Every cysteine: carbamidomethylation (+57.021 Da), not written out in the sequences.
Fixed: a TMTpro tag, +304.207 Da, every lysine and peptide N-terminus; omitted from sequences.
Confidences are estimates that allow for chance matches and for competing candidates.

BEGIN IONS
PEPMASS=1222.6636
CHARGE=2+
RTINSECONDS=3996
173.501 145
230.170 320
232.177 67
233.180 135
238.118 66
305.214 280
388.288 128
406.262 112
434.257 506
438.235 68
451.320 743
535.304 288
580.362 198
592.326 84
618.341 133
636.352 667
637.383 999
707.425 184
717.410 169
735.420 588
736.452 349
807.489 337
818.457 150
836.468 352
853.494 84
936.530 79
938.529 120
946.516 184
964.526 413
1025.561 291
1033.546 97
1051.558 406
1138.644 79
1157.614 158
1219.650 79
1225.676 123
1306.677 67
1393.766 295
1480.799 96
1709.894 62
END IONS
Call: ETTVTQSPASLSMAVGEK (confidence 0.99)
Mass error: +0.0 ppm; Intensity explained: 87%; Bonds covered: 16 of 17; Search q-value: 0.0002; Taxon: Rattus norvegicus
Fragment ions: 305.21 (cleaved tag), 406.26 (a1), 434.26 (b1), 451.32 (y1), 535.30 (b2), 580.36 (y2), 618.34 (b3-H2O), 636.35 (b3), 637.38 (y3), 707.43 (a4), 717.41 (b4-H2O), 735.42 (b4), 736.45 (y4), 807.49 (y5), 818.46 (b5-H2O), 836.47 (b5), 936.53 (a6), 938.53 (y6), 946.52 (b6-H2O), 964.53 (b6), 1025.56 (y7), 1033.55 (b7-H2O), 1051.56 (b7), 1138.64 (y8), 1219.65 (b9), 1225.68 (y9), 1306.68 (b10), 1393.77 (y11), 1480.80 (y12), 1709.89 (y14)

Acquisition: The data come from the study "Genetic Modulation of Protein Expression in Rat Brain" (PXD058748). Biological source: Rattus norvegicus. Experimental condition: material: whole brain. The sample was digested using trypsin. Acquired on Orbitrap Fusion with HCD.